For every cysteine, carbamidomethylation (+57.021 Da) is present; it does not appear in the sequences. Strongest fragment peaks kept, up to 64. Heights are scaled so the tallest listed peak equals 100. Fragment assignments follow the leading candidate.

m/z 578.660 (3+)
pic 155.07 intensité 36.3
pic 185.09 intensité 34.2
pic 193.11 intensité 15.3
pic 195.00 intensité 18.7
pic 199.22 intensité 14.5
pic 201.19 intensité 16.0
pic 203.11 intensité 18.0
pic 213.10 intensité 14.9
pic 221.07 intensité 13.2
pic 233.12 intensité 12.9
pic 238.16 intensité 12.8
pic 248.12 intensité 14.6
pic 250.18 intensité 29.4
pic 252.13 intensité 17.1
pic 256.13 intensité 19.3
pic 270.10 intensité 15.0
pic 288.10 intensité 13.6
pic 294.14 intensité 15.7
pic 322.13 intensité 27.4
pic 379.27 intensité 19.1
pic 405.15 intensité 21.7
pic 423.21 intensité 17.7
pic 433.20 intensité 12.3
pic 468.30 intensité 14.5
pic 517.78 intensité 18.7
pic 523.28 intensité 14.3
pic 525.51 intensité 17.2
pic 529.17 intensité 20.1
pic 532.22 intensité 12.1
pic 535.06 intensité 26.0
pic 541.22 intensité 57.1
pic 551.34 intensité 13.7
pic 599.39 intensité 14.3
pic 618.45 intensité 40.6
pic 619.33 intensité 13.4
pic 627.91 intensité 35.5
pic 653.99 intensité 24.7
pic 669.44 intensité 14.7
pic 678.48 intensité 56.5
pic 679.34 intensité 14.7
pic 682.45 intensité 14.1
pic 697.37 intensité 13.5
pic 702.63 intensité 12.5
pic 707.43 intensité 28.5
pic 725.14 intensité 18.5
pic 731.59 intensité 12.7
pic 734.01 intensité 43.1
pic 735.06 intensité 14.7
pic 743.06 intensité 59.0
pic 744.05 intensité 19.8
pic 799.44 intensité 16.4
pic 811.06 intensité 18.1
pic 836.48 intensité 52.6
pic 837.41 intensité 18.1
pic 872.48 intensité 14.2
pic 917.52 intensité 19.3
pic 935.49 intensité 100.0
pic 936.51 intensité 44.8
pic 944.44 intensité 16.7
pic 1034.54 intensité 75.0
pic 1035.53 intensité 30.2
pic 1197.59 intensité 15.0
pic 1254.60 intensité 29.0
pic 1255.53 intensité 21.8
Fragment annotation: y1 (155.07); b2-NH3 (233.12); y2-H2O (238.16); b2 (250.18); y2 (256.13); b3 (379.27); y8++ (468.30); y9++ (517.78); y5-H2O (523.28); y5 (541.22); y10++ (599.39); y11++ (627.91); y12-H2O++ (669.44); y12++ (678.48); y6 (707.43); y13-H2O++ (734.01); y13++ (743.06); b7 (799.44); y14++ (811.06); y7 (836.48); y7 isotope (837.41); y8 (935.49); y8 isotope (936.51); y9 (1034.54); y9 isotope (1035.53); y10 (1197.59); y11 (1254.60); y11 isotope (1255.53)
Sequences that fit: {"LK(+8)ETGYVVER(+10)PSTTK(+8)": "near certain"}
Modifications: a heavy SILAC label on K2, a heavy SILAC label on R10 and a heavy SILAC label on K15
Matched intensity: 59%
Bonds covered: 12 of 14
Organism: Homo sapiens
Observed mass: 1732.958 Da

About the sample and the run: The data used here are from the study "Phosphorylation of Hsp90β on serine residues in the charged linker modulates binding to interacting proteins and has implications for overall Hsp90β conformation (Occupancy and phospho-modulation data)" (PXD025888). Material from Homo sapiens was analysed. Data acquired on Orbitrap Fusion. Fragment tolerance: 0.5 m/z.